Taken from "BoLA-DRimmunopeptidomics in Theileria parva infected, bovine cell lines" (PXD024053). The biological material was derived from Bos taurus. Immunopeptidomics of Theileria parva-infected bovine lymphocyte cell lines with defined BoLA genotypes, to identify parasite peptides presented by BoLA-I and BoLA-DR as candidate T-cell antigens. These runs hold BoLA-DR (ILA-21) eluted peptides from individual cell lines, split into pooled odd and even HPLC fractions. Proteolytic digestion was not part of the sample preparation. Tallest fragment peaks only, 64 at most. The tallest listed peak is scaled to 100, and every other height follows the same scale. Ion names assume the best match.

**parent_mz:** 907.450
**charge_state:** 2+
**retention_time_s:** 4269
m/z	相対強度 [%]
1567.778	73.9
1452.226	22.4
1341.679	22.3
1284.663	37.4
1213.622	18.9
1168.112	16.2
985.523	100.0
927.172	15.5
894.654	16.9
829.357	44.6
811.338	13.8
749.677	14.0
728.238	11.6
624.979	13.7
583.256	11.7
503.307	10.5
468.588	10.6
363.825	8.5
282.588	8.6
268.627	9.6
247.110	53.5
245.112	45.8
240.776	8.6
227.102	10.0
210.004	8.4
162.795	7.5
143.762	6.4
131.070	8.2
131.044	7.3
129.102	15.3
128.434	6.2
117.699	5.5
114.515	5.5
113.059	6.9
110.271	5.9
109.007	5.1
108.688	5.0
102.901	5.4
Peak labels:
y2 +PM: 247.110
y8: 829.357
b9: 985.523
b11 +PM: 1213.622
b12 +A: 1284.663
b13 +G: 1341.679
b15 +PE: 1567.778
y6-18: 583.256
y8-18: 811.338
internal-PE: 227.102
Best match: ATPMLMRALPMAGPEPM - 90%
PTMs: none
Monoisotopic mass: 1812.8759 Da
Backbone bonds with an ion: 5 of 16
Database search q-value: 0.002
Neutral mass: 1812.885 Da
Order not shown by the fragments: A1-L9, P10-M11, P14-E15, P16-M17